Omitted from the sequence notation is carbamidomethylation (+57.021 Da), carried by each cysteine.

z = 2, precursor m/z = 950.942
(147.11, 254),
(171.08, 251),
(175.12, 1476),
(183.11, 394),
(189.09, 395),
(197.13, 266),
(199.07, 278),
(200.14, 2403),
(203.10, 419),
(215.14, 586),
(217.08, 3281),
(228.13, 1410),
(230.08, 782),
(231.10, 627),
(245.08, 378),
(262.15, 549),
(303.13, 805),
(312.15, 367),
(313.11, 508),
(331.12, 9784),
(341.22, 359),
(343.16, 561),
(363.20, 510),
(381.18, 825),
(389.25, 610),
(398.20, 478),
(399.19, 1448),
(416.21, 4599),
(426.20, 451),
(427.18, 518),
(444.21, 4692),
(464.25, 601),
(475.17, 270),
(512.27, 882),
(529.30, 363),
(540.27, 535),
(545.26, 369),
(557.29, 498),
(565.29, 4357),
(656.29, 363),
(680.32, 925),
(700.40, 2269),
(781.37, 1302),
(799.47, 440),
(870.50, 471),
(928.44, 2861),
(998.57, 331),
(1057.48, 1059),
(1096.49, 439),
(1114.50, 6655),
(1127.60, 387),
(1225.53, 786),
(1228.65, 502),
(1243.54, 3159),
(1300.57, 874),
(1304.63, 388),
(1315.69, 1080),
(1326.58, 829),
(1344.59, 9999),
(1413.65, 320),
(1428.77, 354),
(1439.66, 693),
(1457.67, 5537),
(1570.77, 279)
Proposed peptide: TDNIITEGEFTDTTTSR [99%]
Modified residues: none
Chemical formula: C78H125N21O34
Share of listed intensity explained: 84%
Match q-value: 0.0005
Measured neutral mass: 1899.869 Da
Marked peaks:
mz,ion
175.12,y1
189.09,a2
197.13,internal IT-H2O
199.07,b2-H2O
200.14,internal NI-CO
203.10,internal TT
215.14,internal IT
217.08,b2
228.13,internal NI
230.08,internal DN
231.10,internal TE
262.15,y2
303.13,a3
313.11,b3-H2O
331.12,b3
341.22,internal NII
343.16,internal DNI
363.20,y3
416.21,a4
426.20,b4-H2O
427.18,b4-NH3
444.21,b4
464.25,y4
529.30,a5
540.27,b5-NH3
557.29,b5
565.29,y5
680.32,y6
781.37,y7
928.44,y8
1057.48,y9
1096.49,y10-H2O
1114.50,y10
1225.53,y11-H2O
1243.54,y11
1326.58,y12-H2O
1344.59,y12
1439.66,y13-H2O
1457.67,y13
1570.77,y14

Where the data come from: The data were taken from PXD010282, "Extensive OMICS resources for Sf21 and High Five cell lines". Organisms in this study: Spodoptera frugiperda and Trichoplusia ni. Experimental condition: strain: Sf21; material: cells; extract: tryptic peptides, high pH reversed-phase prefractionated; method: MaxQuant Andromeda peak list, HCD FTMS. Digestion was done with trypsin. Peaks come from MaxQuant's processed lists, in which most multiply charged fragments are given as 1+.